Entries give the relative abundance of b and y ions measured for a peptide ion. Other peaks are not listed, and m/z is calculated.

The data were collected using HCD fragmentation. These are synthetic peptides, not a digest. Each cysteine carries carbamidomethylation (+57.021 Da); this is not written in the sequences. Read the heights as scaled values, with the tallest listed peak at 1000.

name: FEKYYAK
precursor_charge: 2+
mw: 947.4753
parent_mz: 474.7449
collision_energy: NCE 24
mass/charge intensity annotation
147.1128 388 y1
218.1499 162 y2
277.1183 604 b2
336.6894 170 y5^2
366.1736 5 b5^2
381.2133 131 y3
401.2107 145 y6^2
405.2133 57 b3
544.2766 433 y4
568.2766 83 b4
672.3715 1000 y5
731.3399 66 b5
801.4141 312 y6
802.3770 158 b6

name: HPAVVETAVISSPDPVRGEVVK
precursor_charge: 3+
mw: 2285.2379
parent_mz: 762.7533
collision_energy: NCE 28
mass/charge intensity annotation
147.1128 273 y1
235.1190 1000 b2
246.1812 152 y2
306.1561 69 b3
345.2496 59 y3
403.2138 86 b8^2
405.2245 83 b4
442.2716 643 y8^2
452.7480 118 b9^2
504.2929 56 b5
509.2900 66 b10^2
548.3115 167 y10^2
552.8060 43 b11^2
591.8275 123 y11^2
633.3355 62 b6
635.3435 154 y12^2
691.8856 117 y13^2
741.4197 83 y14^2
776.9383 52 y15^2
805.4203 232 b8
827.4622 140 y16^2
883.5359 237 y8
891.9835 141 y17^2
904.4887 284 b9
941.5176 275 y18^2
971.5051 56 b19^2
991.0519 163 y19^2
1017.5728 84 b10
1021.0393 97 b20^2
1026.5704 576 y20^2
1070.5735 111 b21^2
1075.0968 388 y21^2
1095.6157 296 y10
1182.6477 83 y11
1269.6797 186 y12
1382.7638 99 y13
1403.7166 54 b14

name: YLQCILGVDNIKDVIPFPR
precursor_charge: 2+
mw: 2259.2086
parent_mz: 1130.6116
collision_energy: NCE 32
mass/charge intensity annotation
175.1190 45 y1
272.1717 168 y2
277.1547 196 b2
405.2133 304 b3
419.2401 38 y3
516.2929 1000 y4
565.2439 312 b4
629.3770 274 y5
657.3643 17 y11^2
678.3279 193 b5
728.4454 371 y6
735.4092 56 y13^2
791.4120 80 b6
791.9512 92 y14^2
843.4723 221 y7
928.5085 120 y16^2
947.5019 61 b8
971.5673 237 y8
992.5378 124 y17^2
1049.0798 29 y18^2
1062.5288 13 b9
1084.6514 59 y9
1176.5718 16 b10
1198.6942 281 y10
1289.6559 26 b11
1313.7212 440 y11
1412.7897 156 y12
1469.8110 794 y13
1532.7777 59 b13
1582.8951 524 y14
1631.8462 38 b14
1695.9792 118 y15
1744.9302 54 b15
1856.0099 87 y16

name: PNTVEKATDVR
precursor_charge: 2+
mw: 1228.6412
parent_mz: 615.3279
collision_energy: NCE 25
mass/charge intensity annotation
175.1190 37 y1
212.1030 70 b2
274.1874 1000 y2
313.1506 73 b3
389.2143 8 y3
412.2191 40 b4
490.2620 24 y4
509.7800 62 y9^2
541.2617 60 b5
561.2991 83 y5
566.8015 92 y10^2
669.3566 43 b6
689.3940 85 y6
740.3937 29 b7
818.4366 138 y7
841.4414 10 b8
917.5051 65 y8
956.4683 700 b9
1018.5527 80 y9
1055.5367 21 b10
1132.5957 19 y10

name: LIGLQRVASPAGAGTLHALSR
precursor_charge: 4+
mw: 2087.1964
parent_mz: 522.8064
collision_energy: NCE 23
mass/charge intensity annotation
175.1190 1 y1
227.1754 99 b2
262.1510 2 y2
284.1969 13 b3
292.1692 8 y5^2
348.7112 3 y6^2
375.2350 4 y3
384.2158 63 y12^3
390.7581 8 b7^2
397.2809 4 b4
399.2350 3 y7^2
413.2264 12 y13^3
426.2767 12 b8^2
427.7458 7 y8^2
446.2722 9 y4
463.2643 5 y9^2
469.7927 11 b9^2
491.7751 29 y10^2
521.9620 6 y16^3
527.2936 18 y11^2
553.8376 5 b11^2
564.6482 37 y17^3
575.8200 75 y12^2
583.3311 21 y5
602.3428 24 y18^3
619.3360 44 y13^2
621.3500 1000 y19^3
654.8546 10 y14^2
659.0447 77 y20^3
696.4152 6 y6
797.4628 1 y7
851.5461 8 b8
854.4843 9 y8
925.5214 1 y9
938.5782 17 b9
982.5428 5 y10

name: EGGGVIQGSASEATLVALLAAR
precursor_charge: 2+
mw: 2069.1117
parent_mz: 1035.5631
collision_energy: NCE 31
mass/charge intensity annotation
175.1190 61 y1
187.0713 21 b2
244.0928 16 b3
246.1561 46 y2
317.1932 114 y3
400.1827 29 b5
430.2773 126 y4
543.3613 81 y5
614.3984 174 y6
641.3253 180 b7
698.3468 38 b8
713.4669 104 y7
785.3788 28 b9
826.5509 68 y8
856.4159 34 b10
927.5986 114 y9
943.4479 20 b11
998.6357 165 y10
1127.6783 116 y11
1143.5277 15 b13
1214.7103 297 y12
1285.7474 198 y13
1372.7794 200 y14
1429.8009 1000 y15

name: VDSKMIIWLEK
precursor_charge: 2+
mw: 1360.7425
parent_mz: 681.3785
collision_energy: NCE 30
mass/charge intensity annotation
147.1128 263 y1
215.1026 191 b2
276.1554 288 y2
302.1347 59 b3
389.2395 247 y3
430.2296 75 b4
487.2624 27 b8^2
530.8148 170 y8^2
543.8044 9 b9^2
561.2701 182 b5
574.3308 982 y9^2
575.3188 397 y4
631.8443 462 y10^2
674.3542 189 b6
688.4028 423 y5
787.4382 214 b7
801.4869 525 y6
932.5274 1000 y7
973.5176 181 b8
1060.6223 98 y8
1086.6016 96 b9
1147.6544 169 y9
1215.6442 55 b10
1262.6813 66 y10

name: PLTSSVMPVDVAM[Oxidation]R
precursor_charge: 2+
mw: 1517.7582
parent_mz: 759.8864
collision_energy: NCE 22
mass/charge intensity annotation
175.1190 20 y1
211.1441 182 b2
312.1918 142 b3
393.1915 52 y3
399.2238 74 b4
486.2558 93 b5
492.2599 65 y4
585.3243 253 b6
607.2868 23 y5
654.8179 59 y12^2
716.3647 329 b7
803.4080 1000 y7
934.4485 627 y8
1027.5128 23 b10
1033.5168 177 y9
1120.5490 106 y10
1207.5809 172 y11
1308.6287 284 y12

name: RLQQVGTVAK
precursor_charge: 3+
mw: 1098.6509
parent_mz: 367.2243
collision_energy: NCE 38
mass/charge intensity annotation
147.1128 1000 y1
159.1128 91 y3^2
218.1499 547 y2
270.1924 301 b2
317.2183 190 y3
398.2510 322 b3
475.2875 140 y5
526.3096 265 b4

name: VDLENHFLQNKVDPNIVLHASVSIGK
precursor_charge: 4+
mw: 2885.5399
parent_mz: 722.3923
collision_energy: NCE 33
mass/charge intensity annotation
147.1128 620 y1
204.1343 988 y2
215.1026 638 b2
317.2183 193 y3
328.1867 222 b3
399.7271 729 y8^2
404.2504 343 y4
456.2691 226 y9^2
457.2293 154 b4
548.7747 130 b9^2
590.3508 563 y6
661.3879 802 y7
667.8932 824 y13^2
708.3311 229 b6
719.3779 325 b12^2
725.4066 396 y14^2
774.9409 305 y15^2
776.8914 410 b13^2
795.4167 210 b21^3
798.4468 1000 y8
810.7799 161 y22^3
828.4396 311 b22^3
855.3995 332 b7
857.4503 222 b23^3
882.4392 609 b15^2
891.4888 244 y24^3
911.5309 933 y9
938.9813 517 b16^2
968.4836 381 b8
988.5154 228 b17^2
1010.5993 396 y10
1210.5851 190 b10